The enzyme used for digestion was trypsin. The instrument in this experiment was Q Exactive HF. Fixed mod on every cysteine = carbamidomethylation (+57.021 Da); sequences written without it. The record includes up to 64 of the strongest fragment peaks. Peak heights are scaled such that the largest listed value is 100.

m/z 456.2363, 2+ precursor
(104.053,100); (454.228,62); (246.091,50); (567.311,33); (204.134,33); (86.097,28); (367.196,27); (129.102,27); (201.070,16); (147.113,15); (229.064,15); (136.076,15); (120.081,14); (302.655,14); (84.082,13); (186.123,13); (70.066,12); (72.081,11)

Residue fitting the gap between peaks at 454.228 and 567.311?
Between the peaks lies a gap of 113.083, matching leucine or isoleucine (L/I), for which the residue mass is 113.084.

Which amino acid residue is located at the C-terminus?
That is lysine (K).

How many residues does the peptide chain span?
8 residues in total.

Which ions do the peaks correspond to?
147.113 = y1 | 204.134 = y2 | 367.196 = y3 | 454.228 = y4 | 567.311 = y5 | 246.091 = b2 | 129.102 = y1-H2O | 186.123 = y2-H2O | 229.064 = b2-NH3 | 72.081 = imm V | 84.082 = imm K-NH3 | 86.097 = imm L/I | 104.053 = imm M | 136.076 = imm Y

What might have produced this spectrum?
MNVISYGK
Estimated confidence: almost certain

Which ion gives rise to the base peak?
At m/z 104.053: imm M, corresponding to the immonium ion of methionine.

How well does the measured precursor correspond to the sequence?
The theoretical value, m/z 456.2364, yields a relative error of -0.2 ppm.

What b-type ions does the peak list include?
b2.